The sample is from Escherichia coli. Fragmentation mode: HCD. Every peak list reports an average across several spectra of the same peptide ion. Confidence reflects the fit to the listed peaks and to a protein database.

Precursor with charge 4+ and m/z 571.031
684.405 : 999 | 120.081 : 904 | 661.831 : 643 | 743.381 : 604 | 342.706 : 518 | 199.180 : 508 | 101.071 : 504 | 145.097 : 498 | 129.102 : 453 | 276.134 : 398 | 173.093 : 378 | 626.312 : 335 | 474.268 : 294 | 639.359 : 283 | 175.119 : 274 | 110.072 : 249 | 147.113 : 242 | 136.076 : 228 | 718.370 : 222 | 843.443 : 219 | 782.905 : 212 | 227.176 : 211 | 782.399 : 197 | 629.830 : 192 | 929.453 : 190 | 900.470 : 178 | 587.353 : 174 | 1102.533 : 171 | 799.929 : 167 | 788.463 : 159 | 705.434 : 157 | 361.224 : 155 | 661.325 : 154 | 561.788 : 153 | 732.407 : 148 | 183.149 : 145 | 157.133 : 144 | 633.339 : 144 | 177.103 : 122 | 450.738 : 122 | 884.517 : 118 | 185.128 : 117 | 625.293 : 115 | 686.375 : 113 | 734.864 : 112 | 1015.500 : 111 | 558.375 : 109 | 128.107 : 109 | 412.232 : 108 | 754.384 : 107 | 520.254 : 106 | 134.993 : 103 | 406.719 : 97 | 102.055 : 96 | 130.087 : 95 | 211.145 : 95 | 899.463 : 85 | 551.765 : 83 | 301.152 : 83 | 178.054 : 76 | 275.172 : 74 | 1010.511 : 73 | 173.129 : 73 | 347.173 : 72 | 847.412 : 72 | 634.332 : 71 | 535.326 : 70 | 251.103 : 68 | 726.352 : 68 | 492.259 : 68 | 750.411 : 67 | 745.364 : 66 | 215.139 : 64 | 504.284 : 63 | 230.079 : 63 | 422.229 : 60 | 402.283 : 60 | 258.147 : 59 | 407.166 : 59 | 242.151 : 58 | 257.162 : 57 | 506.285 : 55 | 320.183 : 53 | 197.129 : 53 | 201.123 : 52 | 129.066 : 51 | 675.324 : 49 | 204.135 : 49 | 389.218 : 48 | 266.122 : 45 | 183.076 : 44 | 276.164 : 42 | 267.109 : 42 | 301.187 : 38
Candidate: TAQPGDHILVM(ox)SN(deam)GGFGGIHQK (confidence 99%)
Modified residues: oxidation on M11 and deamidation on N13
Matched intensity: 34%
Peak assignments:
101.07: imm. Q
110.07: imm. H
120.08: imm. F
129.10: y(1)-H2O
130.09: y(1)-NH3
145.10: a(2)
147.11: y(1)
173.09: b(2)
230.08: int(N(deam)GG)
257.16: y(2)-H2O
258.15: y(2)-NH3
275.17: y(2)
301.15: b(3)
320.18: y(6)++
407.17: int(PGDH)
412.23: y(3)
422.23: y(8)++
450.74: y(9)++
520.25: int(PGDHI)
551.77: y(11)++
625.29: y(12)++
633.34: int(PGDHIL)
634.33: int(PGDHIL) isotope
639.36: y(6)
843.44: y(8)
900.47: y(9)
1015.50: y(10)
1102.53: y(11)